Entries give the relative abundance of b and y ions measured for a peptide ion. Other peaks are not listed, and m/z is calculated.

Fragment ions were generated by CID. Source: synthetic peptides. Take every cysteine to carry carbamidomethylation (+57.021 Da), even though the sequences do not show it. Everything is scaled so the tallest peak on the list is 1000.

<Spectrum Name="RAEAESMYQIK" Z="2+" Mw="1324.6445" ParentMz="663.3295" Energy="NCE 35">
<mz_array>228.146 260.197 357.188 388.255 428.225 469.705 533.735 549.760 551.319 557.268 585.279 590.277 644.300 682.359 769.391 775.340 898.434 938.404 969.471 1066.462 1098.514 1169.551 1179.546</mz_array>
<intensity_array>20 140 80 70 30 130 70 10 110 250 10 70 160 30 120 950 30 440 100 1000 40 60 440</intensity_array>
<label>"b2" "y2" "b3" "y3" "b4" "b8^2" "b9^2" "y9^2" "y4" "b5" "y10^2" "b10^2" "b6" "y5" "y6" "b7" "y7" "b8" "y8" "b9" "y9" "y10" "b10"</label>
</Spectrum>

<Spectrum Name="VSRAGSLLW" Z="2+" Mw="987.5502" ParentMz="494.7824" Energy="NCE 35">
<mz_array>187.108 205.097 318.181 343.209 392.737 414.246 431.265 471.267 558.299 646.356 671.383 784.468 802.457</mz_array>
<intensity_array>10 430 180 40 60 10 10 40 30 20 170 1000 20</intensity_array>
<label>"b2" "y1" "y2" "b3" "b8^2" "b4" "y3" "b5" "b6" "y6" "b7" "b8" "y7"</label>
</Spectrum>

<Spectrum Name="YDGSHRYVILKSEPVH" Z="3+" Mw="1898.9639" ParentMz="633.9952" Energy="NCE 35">
<mz_array>241.124 279.098 280.609 336.119 348.687 352.198 358.659 405.229 423.151 440.191 461.771 481.241 489.725 511.306 546.267 560.210 568.273 592.837 602.809 666.857 670.888 696.367 710.373 716.311 739.417 774.894 782.933 809.452 811.444 823.420 868.958 872.954 879.374 922.536 978.443 1021.604 1091.527 1204.611</mz_array>
<intensity_array>13 50 25 50 50 113 100 62 50 138 163 113 288 113 413 187 463 62 750 100 200 213 87 62 100 187 62 200 238 38 100 1000 25 113 100 38 125 150</intensity_array>
<label>"y4^2" "b2" "b5^2" "b3" "y6^2" "y3" "b6^2" "y7^2" "b4" "b7^2" "y8^2" "y4" "b8^2" "y9^2" "b9^2" "b5" "y5" "y10^2" "b10^2" "b11^2" "y11^2" "y6" "b12^2" "b6" "y12^2" "b13^2" "y13^2" "y7" "y14^2" "b14^2" "y15^2" "b15^2" "b7" "y8" "b8" "y9" "b9" "b10"</label>
</Spectrum>

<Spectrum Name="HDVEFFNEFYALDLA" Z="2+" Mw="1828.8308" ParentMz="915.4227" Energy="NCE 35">
<mz_array>318.166 431.250 445.196 481.204 502.287 583.251 628.273 665.350 700.301 756.843 775.341 812.419 814.357 870.899 889.384 941.461 1018.427 1055.504 1165.495 1202.573 1328.558 1349.641 1399.595 1512.679 1627.706</mz_array>
<intensity_array>30 30 20 30 50 40 60 130 160 220 110 180 550 1000 180 30 140 60 120 30 180 30 100 160 90</intensity_array>
<label>"y3" "y4" "b7^2" "b4" "y5" "b9^2" "b5" "y6" "b11^2" "b12^2" "b6" "y7" "b13^2" "b14^2" "b7" "y8" "b8" "y9" "b9" "y10" "b10" "y11" "b11" "b12" "b13"</label>
</Spectrum>

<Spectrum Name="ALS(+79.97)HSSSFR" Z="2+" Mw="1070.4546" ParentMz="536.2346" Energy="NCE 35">
<mz_array>175.119 185.128 288.613 322.187 352.127 360.675 409.219 444.174 449.179 489.186 496.251 500.716 576.218 583.283 663.250 720.342 750.282 887.341 897.350</mz_array>
<intensity_array>70 40 20 100 270 570 260 1000 30 160 620 140 80 580 120 330 20 120 40</intensity_array>
<label>"y1" "b2" "b5^2" "y2" "b3" "y6^2" "y3" "y7^2" "b8^2" "b4" "y4" "y8^2" "b5" "y5" "b6" "y6" "b7" "y7" "b8"</label>
</Spectrum>